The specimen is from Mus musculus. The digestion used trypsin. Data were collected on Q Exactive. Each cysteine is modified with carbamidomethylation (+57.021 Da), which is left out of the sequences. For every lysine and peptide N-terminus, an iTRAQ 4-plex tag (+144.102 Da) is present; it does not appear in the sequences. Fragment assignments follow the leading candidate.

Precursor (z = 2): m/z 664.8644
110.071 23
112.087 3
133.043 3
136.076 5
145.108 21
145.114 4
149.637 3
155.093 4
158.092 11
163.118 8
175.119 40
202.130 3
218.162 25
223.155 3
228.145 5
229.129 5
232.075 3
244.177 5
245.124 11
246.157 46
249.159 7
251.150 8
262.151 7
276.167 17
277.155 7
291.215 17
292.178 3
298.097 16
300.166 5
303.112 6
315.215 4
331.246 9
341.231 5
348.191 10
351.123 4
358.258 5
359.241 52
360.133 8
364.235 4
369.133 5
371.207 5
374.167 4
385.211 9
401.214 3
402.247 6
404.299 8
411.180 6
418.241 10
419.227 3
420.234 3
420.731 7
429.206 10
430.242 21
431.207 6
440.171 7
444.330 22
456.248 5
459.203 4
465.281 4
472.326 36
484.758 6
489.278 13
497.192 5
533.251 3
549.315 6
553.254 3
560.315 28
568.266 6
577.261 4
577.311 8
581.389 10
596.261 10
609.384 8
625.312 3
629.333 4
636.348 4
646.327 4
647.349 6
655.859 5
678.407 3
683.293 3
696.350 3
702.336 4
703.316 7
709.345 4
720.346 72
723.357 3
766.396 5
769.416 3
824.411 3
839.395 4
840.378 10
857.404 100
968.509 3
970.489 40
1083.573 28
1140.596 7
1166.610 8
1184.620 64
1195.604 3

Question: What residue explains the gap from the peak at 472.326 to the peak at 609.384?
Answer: The gap is 137.058, which matches histidine (H), residue mass 137.059.

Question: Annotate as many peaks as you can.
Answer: 175.119 (y1) | 262.151 (y2) | 418.241 (y4) | 489.278 (y5) | 560.315 (y6) | 720.346 (y7) | 857.404 (y8) | 429.206 (y8^2) | 970.489 (y9) | 1083.573 (y10) | 246.157 (b1) | 359.241 (b2) | 472.326 (b3) | 609.384 (b4) | 769.416 (b5) | 385.211 (b5^2) | 420.731 (b6^2) | 456.248 (b7^2) | 968.509 (b8) | 484.758 (b8^2) | 158.092 (y1-NH3) | 245.124 (y2-NH3) | 401.214 (y4-NH3) | 702.336 (y7-H2O) | 703.316 (y7-NH3) | 839.395 (y8-H2O) | 840.378 (y8-NH3) | 341.231 (b2-H2O) | 218.162 (a1) | 331.246 (a2) | 444.330 (a3) | 581.389 (a4) | 655.859 (precursor-H2O^2) | 223.155 (internal LH-CO) | 232.075 (internal CA) | 251.150 (internal LH) | 298.097 (internal HC) | 303.112 (internal CAA) | 360.133 (internal CAAG) | 364.235 (internal LLH) | 369.133 (internal HCA) | 411.180 (internal LHC) | 440.171 (internal HCAA) | 110.071 (imm H) | 112.087 (imm R-NH3) | 133.043 (imm C(cam)) | 145.108 (whole tag)

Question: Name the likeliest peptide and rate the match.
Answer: TLLHCAAGVSR
Confidence: 99%

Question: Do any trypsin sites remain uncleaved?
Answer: Count: 0.